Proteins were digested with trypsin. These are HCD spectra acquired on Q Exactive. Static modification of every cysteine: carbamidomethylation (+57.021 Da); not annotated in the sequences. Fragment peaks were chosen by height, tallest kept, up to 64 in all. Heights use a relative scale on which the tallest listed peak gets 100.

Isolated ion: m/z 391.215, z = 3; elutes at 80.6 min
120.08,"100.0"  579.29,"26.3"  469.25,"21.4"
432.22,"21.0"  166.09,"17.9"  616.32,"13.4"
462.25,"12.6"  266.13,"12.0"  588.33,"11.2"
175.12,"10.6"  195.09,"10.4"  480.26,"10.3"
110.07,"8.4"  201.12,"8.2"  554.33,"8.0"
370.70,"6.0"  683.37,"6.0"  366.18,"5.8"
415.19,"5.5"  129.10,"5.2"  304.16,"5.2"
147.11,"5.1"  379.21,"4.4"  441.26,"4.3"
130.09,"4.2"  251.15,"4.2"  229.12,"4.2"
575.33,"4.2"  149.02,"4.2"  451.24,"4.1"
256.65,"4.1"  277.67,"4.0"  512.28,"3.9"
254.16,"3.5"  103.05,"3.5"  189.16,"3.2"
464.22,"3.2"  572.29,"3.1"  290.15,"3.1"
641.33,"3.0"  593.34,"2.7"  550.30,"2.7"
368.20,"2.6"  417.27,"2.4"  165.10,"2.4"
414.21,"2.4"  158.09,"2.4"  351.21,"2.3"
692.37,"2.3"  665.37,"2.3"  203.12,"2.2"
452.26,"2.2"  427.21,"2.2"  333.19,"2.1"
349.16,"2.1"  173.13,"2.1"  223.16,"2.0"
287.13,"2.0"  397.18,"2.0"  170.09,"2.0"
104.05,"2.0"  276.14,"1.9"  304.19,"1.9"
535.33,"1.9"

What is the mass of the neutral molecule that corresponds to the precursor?
The m/z less the proton mass (1.00728), all multiplied by 3, is 1170.623 Da.

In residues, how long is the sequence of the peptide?
Residues: 10.

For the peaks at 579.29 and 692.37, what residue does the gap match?
Gap 113.08: leucine or isoleucine (L/I), residue mass 113.08.

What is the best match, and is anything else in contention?
  GHAITIFQER [good]

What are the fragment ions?
110.07 → Imm-H
120.08 → Imm-F
158.09 → y(1)-NH3
175.12 → y(1)
195.09 → b(2)
266.13 → b(3)
276.14 → internal-FQ
287.13 → y(2)-NH3
290.15 → y(4)++
351.21 → a(4)
379.21 → b(4)
414.21 → y(3)-H2O
415.19 → y(3)-NH3
432.22 → y(3)
452.26 → a(5)
462.25 → b(5)-H2O
480.26 → b(5)
575.33 → b(6)-H2O
579.29 → y(4)
593.34 → b(6)
692.37 → y(5)

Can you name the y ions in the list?
y1, y3, y4 and y5.

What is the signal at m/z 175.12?
The ion at m/z 175.12 is y(1), corresponding to the last residue (R), charge 1+.

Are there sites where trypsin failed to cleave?
No site was missed.